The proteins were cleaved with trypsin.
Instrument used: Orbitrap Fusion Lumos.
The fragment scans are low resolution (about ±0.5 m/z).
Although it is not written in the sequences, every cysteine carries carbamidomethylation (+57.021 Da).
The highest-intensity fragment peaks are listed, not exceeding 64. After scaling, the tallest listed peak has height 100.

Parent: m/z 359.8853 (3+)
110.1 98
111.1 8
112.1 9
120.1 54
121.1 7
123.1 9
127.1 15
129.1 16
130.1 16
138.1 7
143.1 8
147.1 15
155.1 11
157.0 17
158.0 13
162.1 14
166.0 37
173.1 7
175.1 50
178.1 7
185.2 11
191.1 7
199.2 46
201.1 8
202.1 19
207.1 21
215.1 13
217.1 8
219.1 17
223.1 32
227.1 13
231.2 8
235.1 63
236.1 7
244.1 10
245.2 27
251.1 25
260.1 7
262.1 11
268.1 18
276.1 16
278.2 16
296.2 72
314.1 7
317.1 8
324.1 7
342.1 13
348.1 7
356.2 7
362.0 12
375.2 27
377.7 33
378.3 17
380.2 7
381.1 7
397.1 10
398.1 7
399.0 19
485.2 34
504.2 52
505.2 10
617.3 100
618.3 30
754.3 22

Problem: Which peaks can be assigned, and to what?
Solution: y1 +R 175.1 | y2 +S 262.1 | y3 +I 375.2 | y4 +E 504.2 | y5 +L 617.3 | y6 +H 754.3 | y6++ 377.7 | b2 +LL 227.1 | b3 +P 324.1 | b4++ +H 231.2 | y1-H2O 157.0 | a2 199.2 | a3 296.2 | Imm-H 110.1 | y4 13C 505.2 | y5 13C 618.3

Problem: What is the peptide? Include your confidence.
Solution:
#1 LLPHLEISR, probability 99%

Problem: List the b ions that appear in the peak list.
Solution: b2, b3 and b4.

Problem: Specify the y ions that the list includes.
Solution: y1, y2, y3, y4, y5 and y6.

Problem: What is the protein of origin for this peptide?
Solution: 5-amino-6-(5-phospho-D-ribitylamino)uracil phosphatase YigB (yigB, P0ADP0), residues 222 to 230.

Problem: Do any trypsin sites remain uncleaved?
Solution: No missed cleavages.